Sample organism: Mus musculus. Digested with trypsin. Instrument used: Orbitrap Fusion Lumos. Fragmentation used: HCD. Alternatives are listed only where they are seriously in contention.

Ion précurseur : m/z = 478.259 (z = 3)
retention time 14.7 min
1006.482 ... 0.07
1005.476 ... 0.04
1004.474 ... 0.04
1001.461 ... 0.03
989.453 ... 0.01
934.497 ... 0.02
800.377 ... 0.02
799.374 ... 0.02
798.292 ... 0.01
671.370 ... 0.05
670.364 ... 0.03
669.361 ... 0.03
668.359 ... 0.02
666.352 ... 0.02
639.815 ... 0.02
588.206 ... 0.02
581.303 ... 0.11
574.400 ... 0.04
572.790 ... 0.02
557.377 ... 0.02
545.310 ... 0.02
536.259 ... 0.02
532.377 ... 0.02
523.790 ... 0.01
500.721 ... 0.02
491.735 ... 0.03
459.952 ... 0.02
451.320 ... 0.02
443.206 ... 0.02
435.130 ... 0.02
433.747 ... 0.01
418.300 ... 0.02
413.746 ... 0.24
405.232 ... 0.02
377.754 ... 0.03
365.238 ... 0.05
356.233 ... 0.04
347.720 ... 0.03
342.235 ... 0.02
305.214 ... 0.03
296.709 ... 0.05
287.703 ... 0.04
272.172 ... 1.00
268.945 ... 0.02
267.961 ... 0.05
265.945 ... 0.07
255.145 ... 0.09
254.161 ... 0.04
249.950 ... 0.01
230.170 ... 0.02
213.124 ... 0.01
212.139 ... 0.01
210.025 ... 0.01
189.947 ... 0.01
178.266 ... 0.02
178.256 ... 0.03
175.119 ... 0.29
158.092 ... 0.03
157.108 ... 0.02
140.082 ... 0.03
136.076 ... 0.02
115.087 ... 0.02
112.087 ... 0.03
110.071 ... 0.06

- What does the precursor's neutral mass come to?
  1431.755 Da, from (m/z − 1.00728) × 3.

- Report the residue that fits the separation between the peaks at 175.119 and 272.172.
  They sit 97.053 apart, and that matches proline (P) (residue mass 97.053).

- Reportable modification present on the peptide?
  Yes. Modification(s): a TMTpro tag on the N-terminus and deamidation on N4.

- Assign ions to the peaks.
  * 175.119 = y1 +R
* 272.172 = y2 +P
* 418.300 = b1 +[TMTpro]-L
* 574.400 = b2 +R
* 287.703 = b2^2
* 356.233 = b3^2 +H
* 413.746 = b4^2 +N[Deamidated]
* 523.790 = b6^2 +GY
* 581.303 = b7^2 +D
* 157.108 = y1-18
* 158.092 = y1-17
* 254.161 = y2-18
* 255.145 = y2-17
* 557.377 = b2-17
* 347.720 = b3-17^2
* 405.232 = b4-17^2
* 433.747 = b5-17^2
* 572.790 = b7-17^2
* 110.071 = immonium H
* 112.087 = immonium R-17
* 136.076 = immonium Y
* 305.214 = whole tag

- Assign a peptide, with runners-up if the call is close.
  #1 [TMTpro]-LRHN[Deamidated]GYDPR - 98%

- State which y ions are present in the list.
  y1 and y2.

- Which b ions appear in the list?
  b1, b2, b3, b4, b6 and b7.

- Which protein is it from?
  Creatine kinase S-type, mitochondrial (Ckmt2, Q6P8J7), residues 129 to 137.

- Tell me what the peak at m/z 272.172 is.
  m/z 272.172 is y2: the last 2 residues (PR), charge 1+.